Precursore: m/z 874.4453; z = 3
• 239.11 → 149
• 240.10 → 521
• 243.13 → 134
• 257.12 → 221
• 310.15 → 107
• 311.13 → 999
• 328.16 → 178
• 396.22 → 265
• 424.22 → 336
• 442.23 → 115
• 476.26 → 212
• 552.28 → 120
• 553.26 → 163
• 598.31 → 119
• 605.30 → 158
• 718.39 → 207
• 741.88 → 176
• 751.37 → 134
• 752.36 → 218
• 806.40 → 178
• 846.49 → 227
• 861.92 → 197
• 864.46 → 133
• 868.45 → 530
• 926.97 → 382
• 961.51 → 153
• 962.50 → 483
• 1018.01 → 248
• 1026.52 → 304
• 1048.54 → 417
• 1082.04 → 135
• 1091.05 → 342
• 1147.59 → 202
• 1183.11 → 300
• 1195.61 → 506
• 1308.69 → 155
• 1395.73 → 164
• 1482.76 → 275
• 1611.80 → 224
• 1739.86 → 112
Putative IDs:
- QQALEQALQESSLFSDKLEGMLR	99%
Modifications: none | Calculated monoisotopic mass: 2620.3167 Da | Precursor mass error: -1.0 ppm | Explained intensity: 97% | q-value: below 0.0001 | Source protein: Microtubule-actin cross-linking factor 1 (A0A7M7Q4I4) | Residues: 6546-6568 | Observed mass: 2620.314 Da | Stretches of unproven order: G20-R23
Peak labels: b2-H2O = 239.11; b2-NH3 = 240.10; internal LE = 243.13; b2 = 257.12; b3-H2O = 310.15; b3-NH3 = 311.13; b3 = 328.16; b4-NH3 = 424.22; internal QALE = 442.23; y4 = 476.26; b5-H2O = 552.28; b5-NH3 = 553.26; y10^2 = 598.31; y5 = 605.30; y6 = 718.39; y13^2 = 741.88; b7-H2O = 751.37; b7-NH3 = 752.36; y14^2 = 806.40; y7 = 846.49; y15-NH3^2 = 861.92; b8-H2O = 864.46; precursor-H2O^3 = 868.45; y16^2 = 926.97; y8 = 961.51; y17^2 = 962.50; y18-NH3^2 = 1018.01; y18^2 = 1026.52; y9 = 1048.54; y19-H2O^2 = 1082.04; y19^2 = 1091.05; y20^2 = 1147.59; y21^2 = 1183.11; y10 = 1195.61; y11 = 1308.69; y12 = 1395.73; y13 = 1482.76; y14 = 1611.80; y15 = 1739.86

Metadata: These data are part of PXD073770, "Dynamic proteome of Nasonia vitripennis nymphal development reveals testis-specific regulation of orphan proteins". Organism(s): Nasonia vitripennis. Protease for the digest: trypsin. Acquisition instrument: Q Exactive HF.